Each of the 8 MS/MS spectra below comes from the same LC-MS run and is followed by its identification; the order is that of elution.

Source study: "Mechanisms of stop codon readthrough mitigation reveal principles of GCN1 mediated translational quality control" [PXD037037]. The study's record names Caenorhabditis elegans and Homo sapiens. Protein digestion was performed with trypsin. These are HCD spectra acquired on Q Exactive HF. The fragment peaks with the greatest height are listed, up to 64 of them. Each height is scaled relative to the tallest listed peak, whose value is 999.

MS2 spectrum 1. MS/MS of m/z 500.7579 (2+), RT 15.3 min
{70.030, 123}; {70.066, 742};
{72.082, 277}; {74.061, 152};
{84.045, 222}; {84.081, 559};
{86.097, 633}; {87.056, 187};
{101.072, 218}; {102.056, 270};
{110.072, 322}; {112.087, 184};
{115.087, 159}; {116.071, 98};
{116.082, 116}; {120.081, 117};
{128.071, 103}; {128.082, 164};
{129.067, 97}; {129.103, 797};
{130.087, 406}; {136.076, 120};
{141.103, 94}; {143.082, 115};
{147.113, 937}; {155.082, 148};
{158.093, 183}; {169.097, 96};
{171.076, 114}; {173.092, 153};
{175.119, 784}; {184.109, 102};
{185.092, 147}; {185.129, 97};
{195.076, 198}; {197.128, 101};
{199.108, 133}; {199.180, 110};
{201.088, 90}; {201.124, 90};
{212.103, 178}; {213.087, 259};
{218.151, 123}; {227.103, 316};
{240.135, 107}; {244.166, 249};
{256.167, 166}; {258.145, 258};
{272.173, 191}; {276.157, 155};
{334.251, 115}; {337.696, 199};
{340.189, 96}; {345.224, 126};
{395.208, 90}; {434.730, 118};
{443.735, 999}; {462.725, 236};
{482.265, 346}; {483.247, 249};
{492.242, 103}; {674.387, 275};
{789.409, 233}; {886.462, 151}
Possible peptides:
  NPDLREEK, 0.90
Molecular formula: C41H69N13O16; Bonds covered: 5 of 7; Source protein: Glutathione S-transferase omega (C02D5.4, D7SFI3); Residues: 141-148; Species: Caenorhabditis elegans
Explained peaks:
y1: 147.113
y2: 276.157
y5: 674.387
y5 2+: 337.696
y6: 789.409
y6 2+: 395.208
y7: 886.462
y7 2+: 443.735
b2: 212.103
y1-H2O: 129.103
y1-NH3: 130.087
y2-H2O: 258.145
y7-H2O 2+: 434.730
b2-NH3: 195.076
a1: 87.056
a2: 184.109
parent-NH3 2+: 492.242
immonium P: 70.066
immonium E-H2O: 84.045
immonium K-NH3: 84.081
immonium L/I: 86.097
immonium E: 102.056
immonium R-NH3: 112.087

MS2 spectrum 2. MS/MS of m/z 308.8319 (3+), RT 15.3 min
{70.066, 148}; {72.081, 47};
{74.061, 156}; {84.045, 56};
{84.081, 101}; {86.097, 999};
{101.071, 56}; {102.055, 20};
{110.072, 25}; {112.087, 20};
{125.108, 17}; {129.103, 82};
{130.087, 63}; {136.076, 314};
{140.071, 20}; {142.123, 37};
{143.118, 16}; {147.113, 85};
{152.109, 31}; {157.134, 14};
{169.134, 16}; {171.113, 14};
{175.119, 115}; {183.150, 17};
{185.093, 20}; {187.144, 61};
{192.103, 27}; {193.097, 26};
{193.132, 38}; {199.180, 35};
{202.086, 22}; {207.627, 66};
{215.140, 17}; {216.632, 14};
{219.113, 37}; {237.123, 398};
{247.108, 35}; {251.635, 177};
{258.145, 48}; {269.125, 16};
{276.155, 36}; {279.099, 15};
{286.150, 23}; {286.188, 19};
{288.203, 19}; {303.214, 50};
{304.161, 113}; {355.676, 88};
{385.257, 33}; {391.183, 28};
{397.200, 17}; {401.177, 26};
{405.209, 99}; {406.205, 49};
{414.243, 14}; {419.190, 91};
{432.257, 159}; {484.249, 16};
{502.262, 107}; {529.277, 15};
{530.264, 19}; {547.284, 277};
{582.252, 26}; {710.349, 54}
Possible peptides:
  LTYDERK, 0.99
Molecular formula: C40H65N11O14; Bonds covered: 6 of 6; Source protein: Large ribosomal subunit protein uL18 (rpl-5, P49405); Residues: 269-275; Species: Caenorhabditis elegans
Explained peaks:
y1: 147.113
y1 2+: 74.061
y2: 303.214
y2 2+: 152.109
y3: 432.257
y3 2+: 216.632
y4: 547.284
y5: 710.349
y5 2+: 355.676
y6 2+: 406.205
b2: 215.140
y1-H2O: 129.103
y1-NH3: 130.087
y2-NH3: 286.188
y3-H2O: 414.243
y3-H2O 2+: 207.627
y4-H2O: 529.277
y4-NH3: 530.264
y6-H2O 2+: 397.200
a2: 187.144
internal YD: 279.099
internal ER: 286.150
internal DER: 401.177
immonium E-H2O: 84.045
immonium K-NH3: 84.081
immonium L/I: 86.097
immonium E: 102.055
immonium R-NH3: 112.087
immonium Y: 136.076

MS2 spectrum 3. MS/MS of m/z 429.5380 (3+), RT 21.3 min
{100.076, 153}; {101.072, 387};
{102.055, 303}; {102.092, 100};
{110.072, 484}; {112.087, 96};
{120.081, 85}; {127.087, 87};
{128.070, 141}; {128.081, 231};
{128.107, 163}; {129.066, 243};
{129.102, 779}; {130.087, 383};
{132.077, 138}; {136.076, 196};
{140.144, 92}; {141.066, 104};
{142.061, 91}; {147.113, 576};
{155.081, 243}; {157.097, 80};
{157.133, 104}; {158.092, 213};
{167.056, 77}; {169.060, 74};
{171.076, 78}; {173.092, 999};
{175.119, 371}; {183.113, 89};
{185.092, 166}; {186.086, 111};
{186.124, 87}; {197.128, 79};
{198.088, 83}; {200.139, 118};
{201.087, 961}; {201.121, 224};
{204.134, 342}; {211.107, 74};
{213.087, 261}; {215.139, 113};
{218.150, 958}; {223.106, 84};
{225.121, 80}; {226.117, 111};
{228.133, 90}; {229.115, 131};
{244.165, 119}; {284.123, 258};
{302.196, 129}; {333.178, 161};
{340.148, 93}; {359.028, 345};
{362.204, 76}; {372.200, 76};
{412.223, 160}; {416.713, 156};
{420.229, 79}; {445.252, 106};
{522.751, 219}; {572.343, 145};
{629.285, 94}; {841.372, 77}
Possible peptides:
  GANPDLRDEDGK, 0.90
Molecular formula: C51H83N17O22; Bonds covered: 5 of 11
Explained peaks:
y1: 147.113
y2: 204.134
y7 2+: 416.713
y9 2+: 522.751
b2: 129.066
y1-H2O: 129.102
y1-NH3: 130.087
y2-H2O: 186.124
a2: 101.072
immonium E: 102.055
immonium R-NH3: 112.087

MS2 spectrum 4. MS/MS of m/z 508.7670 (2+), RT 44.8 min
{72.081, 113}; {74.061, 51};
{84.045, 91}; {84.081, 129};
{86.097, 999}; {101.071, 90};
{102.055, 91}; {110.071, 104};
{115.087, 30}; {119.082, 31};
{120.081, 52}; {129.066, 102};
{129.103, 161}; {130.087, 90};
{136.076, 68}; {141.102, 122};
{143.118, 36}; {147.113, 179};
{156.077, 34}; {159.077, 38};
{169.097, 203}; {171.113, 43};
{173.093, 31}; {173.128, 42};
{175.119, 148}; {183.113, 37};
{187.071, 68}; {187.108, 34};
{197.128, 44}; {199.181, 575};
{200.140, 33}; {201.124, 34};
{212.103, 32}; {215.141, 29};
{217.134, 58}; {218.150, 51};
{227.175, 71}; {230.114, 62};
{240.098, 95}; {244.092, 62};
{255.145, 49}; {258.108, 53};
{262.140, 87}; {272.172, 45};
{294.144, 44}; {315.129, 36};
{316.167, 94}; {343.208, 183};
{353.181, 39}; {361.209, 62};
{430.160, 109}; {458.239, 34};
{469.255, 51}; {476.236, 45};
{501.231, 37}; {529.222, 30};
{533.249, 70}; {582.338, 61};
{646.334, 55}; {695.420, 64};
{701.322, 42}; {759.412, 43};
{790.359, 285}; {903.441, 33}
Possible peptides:
  LIGEQDVDK, 0.99
Molecular formula: C43H73N11O17; Bonds covered: 6 of 8; Source protein: PID domain-containing protein (dab-1, A0A486WXX8); Residues: 58-66; Species: Caenorhabditis elegans
Explained peaks:
y1: 147.113
y2: 262.140
y3: 361.209
y4: 476.236
y7: 790.359
y8: 903.441
b2: 227.175
y1-H2O: 129.103
y1-NH3: 130.087
a2: 199.181
internal IG-CO: 143.118
internal GE-CO: 159.077
internal IG: 171.113
internal GE: 187.071
internal EQ-CO: 230.114
internal EQ-H2O: 240.098
internal QD: 244.092
internal EQ: 258.108
internal GEQ: 315.129
internal GEQD: 430.160
immonium V: 72.081
immonium E-H2O: 84.045
immonium K-NH3: 84.081
immonium L/I: 86.097
immonium Q: 101.071
immonium E: 102.055

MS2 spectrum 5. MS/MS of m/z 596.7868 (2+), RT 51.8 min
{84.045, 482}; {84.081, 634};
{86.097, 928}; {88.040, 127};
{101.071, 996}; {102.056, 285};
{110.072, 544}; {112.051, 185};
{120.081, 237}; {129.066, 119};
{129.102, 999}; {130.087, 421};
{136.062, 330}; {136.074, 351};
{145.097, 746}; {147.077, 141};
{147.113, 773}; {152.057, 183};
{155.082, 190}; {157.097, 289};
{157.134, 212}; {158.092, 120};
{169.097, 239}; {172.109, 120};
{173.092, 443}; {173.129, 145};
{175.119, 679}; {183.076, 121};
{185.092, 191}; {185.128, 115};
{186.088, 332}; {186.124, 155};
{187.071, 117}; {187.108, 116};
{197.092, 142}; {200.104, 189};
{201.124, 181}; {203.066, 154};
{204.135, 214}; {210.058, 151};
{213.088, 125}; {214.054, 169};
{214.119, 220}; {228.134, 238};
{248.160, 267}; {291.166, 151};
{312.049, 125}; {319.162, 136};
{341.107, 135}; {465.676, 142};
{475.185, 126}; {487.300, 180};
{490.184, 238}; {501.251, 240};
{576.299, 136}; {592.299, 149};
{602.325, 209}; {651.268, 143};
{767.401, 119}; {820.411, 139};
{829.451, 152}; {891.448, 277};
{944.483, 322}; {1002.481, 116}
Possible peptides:
  TM(+15.99)DNLDQAIR, 0.90
Molecular formula: C47H81N15O19S; Bonds covered: 5 of 9
Explained peaks:
y1: 175.119
y4: 487.300
y5: 602.325
y7: 829.451
y8: 944.483
y1-NH3: 158.092
b2-CH4SO: 185.092
immonium Q-NH3: 84.045
immonium L/I: 86.097
immonium D: 88.040
immonium Q: 101.071

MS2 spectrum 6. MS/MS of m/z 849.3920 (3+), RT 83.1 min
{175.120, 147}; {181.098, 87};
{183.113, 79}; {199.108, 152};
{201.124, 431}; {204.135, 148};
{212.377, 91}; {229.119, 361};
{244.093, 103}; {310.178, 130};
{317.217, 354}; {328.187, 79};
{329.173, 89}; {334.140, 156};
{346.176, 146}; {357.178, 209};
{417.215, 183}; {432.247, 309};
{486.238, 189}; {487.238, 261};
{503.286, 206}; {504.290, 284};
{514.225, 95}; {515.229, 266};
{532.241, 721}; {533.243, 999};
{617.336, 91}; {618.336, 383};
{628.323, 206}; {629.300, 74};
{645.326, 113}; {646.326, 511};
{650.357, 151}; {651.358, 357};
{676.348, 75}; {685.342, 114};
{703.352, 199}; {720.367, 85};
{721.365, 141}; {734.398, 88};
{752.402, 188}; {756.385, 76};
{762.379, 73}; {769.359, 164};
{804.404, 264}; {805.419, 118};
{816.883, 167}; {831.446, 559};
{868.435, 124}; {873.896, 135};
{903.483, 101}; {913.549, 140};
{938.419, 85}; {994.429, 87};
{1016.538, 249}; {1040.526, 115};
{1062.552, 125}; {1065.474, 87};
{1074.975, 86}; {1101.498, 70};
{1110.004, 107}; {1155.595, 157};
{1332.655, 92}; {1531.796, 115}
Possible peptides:
  EVVAGSQENGQDYEHVQMLQER, 0.99
Molecular formula: C105H164N32O40S; Bonds covered: 11 of 21; Source protein: Spectrin beta chain (unc-70, E0AHA7); Residues: 1777-1798; Species: Caenorhabditis elegans
Explained peaks:
y1: 175.120
y5: 676.348
y6: 804.404
y7: 903.483
y8: 1040.526
y10: 1332.655
y13 2+: 816.883
y14 2+: 873.896
y15 2+: 938.419
y19 2+: 1110.004
b2: 229.119
b3: 328.187
y18-H2O 2+: 1065.474
y19-NH3 2+: 1101.498
b3-H2O: 310.178
a2: 201.124

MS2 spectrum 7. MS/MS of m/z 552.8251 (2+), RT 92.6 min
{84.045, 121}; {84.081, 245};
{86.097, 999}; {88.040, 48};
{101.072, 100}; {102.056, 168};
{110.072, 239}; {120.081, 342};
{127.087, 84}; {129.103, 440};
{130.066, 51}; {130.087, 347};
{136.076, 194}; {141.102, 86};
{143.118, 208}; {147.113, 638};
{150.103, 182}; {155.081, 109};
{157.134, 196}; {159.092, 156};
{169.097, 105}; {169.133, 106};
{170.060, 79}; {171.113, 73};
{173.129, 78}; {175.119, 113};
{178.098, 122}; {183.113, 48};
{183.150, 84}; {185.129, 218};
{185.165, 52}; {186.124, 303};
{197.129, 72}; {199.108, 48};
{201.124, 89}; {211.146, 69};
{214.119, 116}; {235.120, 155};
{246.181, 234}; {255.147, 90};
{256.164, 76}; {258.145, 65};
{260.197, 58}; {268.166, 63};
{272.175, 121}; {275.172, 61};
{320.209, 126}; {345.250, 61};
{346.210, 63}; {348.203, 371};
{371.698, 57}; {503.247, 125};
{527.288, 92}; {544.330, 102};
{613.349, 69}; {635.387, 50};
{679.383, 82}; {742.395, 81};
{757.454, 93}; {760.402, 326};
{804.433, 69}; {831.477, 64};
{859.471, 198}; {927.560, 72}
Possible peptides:
  LAAAVFSVAQK, 0.99
Molecular formula: C51H85N13O14; Bonds covered: 6 of 10; Source protein: Mitochondrial sorting homolog (mspn-1, P54815); Residues: 164-174; Species: Caenorhabditis elegans
Explained peaks:
y1: 147.113
y2: 275.172
y3: 346.210
y6: 679.383
b2: 185.129
b3: 256.164
y1-H2O: 129.103
y1-NH3: 130.087
y2-NH3: 258.145
y8-H2O: 831.477
a2: 157.134
internal AAA: 214.119
immonium Q-NH3: 84.045
immonium K-NH3: 84.081
immonium L/I: 86.097
immonium Q: 101.072
immonium F: 120.081

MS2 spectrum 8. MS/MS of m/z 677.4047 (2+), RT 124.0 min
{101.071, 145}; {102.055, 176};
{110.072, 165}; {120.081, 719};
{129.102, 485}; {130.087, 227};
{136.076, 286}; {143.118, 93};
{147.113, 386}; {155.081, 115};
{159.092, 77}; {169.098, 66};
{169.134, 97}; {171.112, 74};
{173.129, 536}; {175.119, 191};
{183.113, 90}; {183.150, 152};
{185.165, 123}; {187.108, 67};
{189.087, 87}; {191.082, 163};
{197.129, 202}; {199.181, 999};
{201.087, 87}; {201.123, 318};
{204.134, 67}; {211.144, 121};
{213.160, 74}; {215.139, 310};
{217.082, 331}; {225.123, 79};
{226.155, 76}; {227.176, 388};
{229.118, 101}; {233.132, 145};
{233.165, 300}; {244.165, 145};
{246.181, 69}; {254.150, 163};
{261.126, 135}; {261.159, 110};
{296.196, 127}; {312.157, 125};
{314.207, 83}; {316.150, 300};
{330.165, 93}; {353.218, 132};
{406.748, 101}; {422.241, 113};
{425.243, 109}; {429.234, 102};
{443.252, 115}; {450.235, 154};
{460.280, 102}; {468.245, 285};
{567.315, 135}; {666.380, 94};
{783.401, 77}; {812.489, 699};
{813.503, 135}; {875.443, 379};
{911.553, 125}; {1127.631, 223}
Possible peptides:
  IISEVPGVVDVVK, 0.99
Molecular formula: C62H108N14O19; Bonds covered: 7 of 12; Source protein: Hemicentin (him-4, G5EG33); Residues: 1272-1284; Species: Caenorhabditis elegans
Explained peaks:
y1: 147.113
y2: 246.181
y4: 460.280
y8: 812.489
y8 2+: 406.748
y9: 911.553
y11: 1127.631
b2: 227.176
b3: 314.207
b4: 443.252
y1-H2O: 129.102
y1-NH3: 130.087
b3-H2O: 296.196
b4-H2O: 425.243
a2: 199.181
internal VPG: 254.150
internal ISE-H2O: 312.157
internal SEV: 316.150
internal ISE: 330.165
internal VPGV: 353.218
internal ISEV: 429.234
internal PGVVD: 468.245
internal PGVVDV: 567.315
immonium E: 102.055